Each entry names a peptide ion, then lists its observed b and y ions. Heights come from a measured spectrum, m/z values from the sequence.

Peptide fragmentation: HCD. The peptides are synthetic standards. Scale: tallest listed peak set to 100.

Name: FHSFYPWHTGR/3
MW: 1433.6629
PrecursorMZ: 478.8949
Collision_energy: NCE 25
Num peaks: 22
175.119 5 y1+
232.140 5 y2+
235.627 24 y4++
285.135 100 b2+
328.667 1 y5++
333.188 40 y3+
372.167 9 b3+
377.193 51 y6++
390.179 2 b6++
458.725 37 y7++
470.247 70 y4+
519.235 4 b4+
532.259 9 y8++
551.748 4 b8++
575.775 82 y9++
644.305 4 y10++
656.326 18 y5+
682.298 25 b5+
753.379 63 y6+
779.351 7 b6+
916.442 8 y7+
965.430 6 b7+

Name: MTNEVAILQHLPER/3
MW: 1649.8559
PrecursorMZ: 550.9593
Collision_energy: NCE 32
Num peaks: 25
175.119 17 y1+
233.095 40 b2+
304.162 2 y2+
326.182 15 y5++
347.138 7 b3+
390.212 5 y6++
401.214 95 y3+
446.754 32 y7++
476.181 13 b4+
503.296 27 y8++
514.298 50 y4+
538.814 100 y9++
588.348 76 y10++
646.286 3 b6+
651.357 69 y5+
652.870 38 y11++
709.891 91 y12++
759.371 2 b7+
760.415 67 y13++
779.416 62 y6+
892.500 77 y7+
1005.584 35 y8+
1076.621 64 y9+
1175.690 16 y10+
1304.732 4 y11+

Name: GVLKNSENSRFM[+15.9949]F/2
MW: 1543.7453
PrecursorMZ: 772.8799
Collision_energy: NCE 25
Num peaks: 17
157.097 4 b2+
270.181 20 b3+
313.122 5 y2+
398.276 13 b4+
460.190 9 y3+
512.319 19 b5+
599.351 6 b6+
638.293 69 y10++
690.340 38 b12++
694.835 67 y11++
703.323 8 y5+
817.366 18 y6+
946.409 16 y7+
1033.441 29 y8+
1085.570 9 b10+
1147.484 100 y9+
1275.579 17 y10+

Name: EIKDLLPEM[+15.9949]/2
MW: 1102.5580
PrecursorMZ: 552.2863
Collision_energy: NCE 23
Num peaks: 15
166.053 16 y1+
243.134 2 b2+
295.096 3 y2+
371.229 1 b3+
392.149 100 y3+
405.242 1 b7++
469.763 1 b8++
486.256 1 b4+
505.233 7 y4+
599.340 5 b5+
712.424 35 b6+
733.344 1 y6+
809.477 1 b7+
861.439 7 y7+
938.519 7 b8+